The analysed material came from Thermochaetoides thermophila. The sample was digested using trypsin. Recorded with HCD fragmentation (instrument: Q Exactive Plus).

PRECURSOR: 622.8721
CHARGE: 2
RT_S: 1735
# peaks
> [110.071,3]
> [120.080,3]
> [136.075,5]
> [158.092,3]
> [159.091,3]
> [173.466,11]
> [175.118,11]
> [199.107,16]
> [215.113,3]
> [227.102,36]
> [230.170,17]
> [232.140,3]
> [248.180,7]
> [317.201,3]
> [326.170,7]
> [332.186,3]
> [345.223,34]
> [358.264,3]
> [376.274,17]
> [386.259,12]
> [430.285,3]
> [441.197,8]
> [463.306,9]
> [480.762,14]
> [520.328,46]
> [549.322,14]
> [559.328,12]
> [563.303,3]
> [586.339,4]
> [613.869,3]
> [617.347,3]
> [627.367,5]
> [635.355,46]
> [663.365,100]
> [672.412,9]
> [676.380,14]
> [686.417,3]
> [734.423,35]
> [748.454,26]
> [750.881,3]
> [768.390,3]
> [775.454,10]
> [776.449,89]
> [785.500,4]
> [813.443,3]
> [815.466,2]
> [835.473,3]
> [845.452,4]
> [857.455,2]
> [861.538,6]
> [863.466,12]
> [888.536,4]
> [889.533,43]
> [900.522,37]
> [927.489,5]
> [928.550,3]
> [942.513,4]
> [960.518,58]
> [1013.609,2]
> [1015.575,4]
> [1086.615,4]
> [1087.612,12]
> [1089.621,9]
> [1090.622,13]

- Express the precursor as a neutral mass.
  The m/z less the proton mass (1.00728), all multiplied by 2, is 1243.730 Da.

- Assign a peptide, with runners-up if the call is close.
  [+229.1629]-SLEILDLGR
Certainty: very high

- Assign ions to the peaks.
  y1 +R 175.118 | y2 +G 232.140 | y3 +L 345.223 | y6 +ILD 686.417 | y7 +E 815.466 | y8 +L 928.550 | b1 +[+229.1629]-S 317.201 | b2 +L 430.285 | b3 +E 559.328 | b4 +I 672.412 | b5 +L 785.500 | b6 +D 900.522 | b7 +L 1013.609 | y1-NH3 158.092 | y2-NH3 215.113 | p-H2O(2+) 613.869 | whole tag 230.170

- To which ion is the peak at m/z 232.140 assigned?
  Assignment for m/z 232.140: y2, i.e. the last 2 residues (GR), charge 1+.

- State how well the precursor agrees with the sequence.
  Taking 622.8742 as the calculated m/z, the error equals -3.4 ppm.